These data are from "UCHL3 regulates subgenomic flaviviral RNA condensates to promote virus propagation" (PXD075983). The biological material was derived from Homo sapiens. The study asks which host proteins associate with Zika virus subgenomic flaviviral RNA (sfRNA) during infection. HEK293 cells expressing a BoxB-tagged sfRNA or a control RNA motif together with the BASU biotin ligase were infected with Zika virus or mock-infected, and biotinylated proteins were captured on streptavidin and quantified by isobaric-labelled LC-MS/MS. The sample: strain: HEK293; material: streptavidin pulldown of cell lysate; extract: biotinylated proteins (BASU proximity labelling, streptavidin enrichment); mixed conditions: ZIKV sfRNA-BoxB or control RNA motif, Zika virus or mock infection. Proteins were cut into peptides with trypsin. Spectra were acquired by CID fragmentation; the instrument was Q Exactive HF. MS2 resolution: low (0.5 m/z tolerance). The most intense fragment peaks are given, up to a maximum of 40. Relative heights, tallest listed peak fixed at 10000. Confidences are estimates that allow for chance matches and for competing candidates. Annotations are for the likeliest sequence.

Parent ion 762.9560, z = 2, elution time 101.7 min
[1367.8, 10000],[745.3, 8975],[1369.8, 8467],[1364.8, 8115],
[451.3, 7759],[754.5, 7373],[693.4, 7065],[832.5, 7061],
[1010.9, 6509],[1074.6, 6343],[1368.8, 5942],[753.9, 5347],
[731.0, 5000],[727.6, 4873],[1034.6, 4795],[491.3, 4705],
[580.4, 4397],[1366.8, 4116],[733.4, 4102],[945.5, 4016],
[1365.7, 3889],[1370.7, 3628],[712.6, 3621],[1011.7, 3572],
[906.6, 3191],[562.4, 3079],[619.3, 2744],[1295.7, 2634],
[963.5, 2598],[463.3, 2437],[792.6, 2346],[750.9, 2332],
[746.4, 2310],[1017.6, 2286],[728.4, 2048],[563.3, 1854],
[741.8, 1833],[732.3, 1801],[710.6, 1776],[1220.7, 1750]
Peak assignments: 451.3 y(1) +K(tmtpro), 580.4 y(2) +E, 693.4 y(3) +L, 792.6 y(4) +V, 906.6 y(5) +N, 1034.6 y(6) +Q, 491.3 b(1) +(tmtpro)-W, 619.3 b(2) +Q, 733.4 b(3) +N, 832.5 b(4) +V, 945.5 b(5) +L, 1074.6 b(6) +E, 1017.6 y(6)-17, 463.3 a(1), 753.9 parent-18(2+)
Assignment: (tmtpro)-WQNVLEK(tmtpro)
Estimated confidence: 99%
Not ruled out: n/a
Modifications: a TMTpro tag on the N-terminus and a TMTpro tag on K7 | Formula: C58[13C]14H115N13[15N]4O18 | Calculated mass: 1523.8957 Da | Share of listed intensity explained: 39% | Cleavages seen: 6 of 6 | Protein: Dystonin (DST, Q03001) | Protein positions: 6467-6473 | Protein's organism: Homo sapiens | Observed mass: 1523.897 Da